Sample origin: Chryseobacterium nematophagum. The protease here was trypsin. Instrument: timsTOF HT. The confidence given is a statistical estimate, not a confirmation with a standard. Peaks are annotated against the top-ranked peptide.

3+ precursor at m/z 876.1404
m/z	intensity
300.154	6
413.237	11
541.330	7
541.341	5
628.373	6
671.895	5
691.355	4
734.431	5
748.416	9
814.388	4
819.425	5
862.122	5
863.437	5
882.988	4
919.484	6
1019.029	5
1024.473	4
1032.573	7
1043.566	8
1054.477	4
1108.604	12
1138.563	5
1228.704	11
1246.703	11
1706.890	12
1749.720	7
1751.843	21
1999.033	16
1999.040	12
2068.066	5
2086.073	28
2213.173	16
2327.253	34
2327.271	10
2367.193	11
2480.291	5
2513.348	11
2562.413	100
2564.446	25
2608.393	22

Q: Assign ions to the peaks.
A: 748.416 = y7, 863.437 = y8, 1138.563 = y10, 1999.040 = y18, 2086.073 = y19, 2327.253 = y21, 2513.348 = y23, 300.154 = b3, 413.237 = b4, 541.330 = b5, 628.373 = b6, 919.484 = b9, 1032.573 = b10, 1246.703 = b12, 1019.029 = b19(2+), 2367.193 = b22, 2480.291 = b23, 2068.066 = y19-H2O, 1228.704 = b12-H2O, 671.895 = b13-NH3(2+)

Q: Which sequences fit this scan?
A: LGELKSGAYLLTLEM[+15.9949]KDGTTQTIK, 99%

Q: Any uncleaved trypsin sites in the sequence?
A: The peptide has 2, after K5 and K16.

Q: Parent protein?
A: T9SS C-terminal target domain-containing protein (D1632_13485, A0A3M7L789), residues 129 to 152.

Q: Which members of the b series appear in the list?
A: b3, b4, b5, b6, b9, b10, b12, b19, b22 and b23.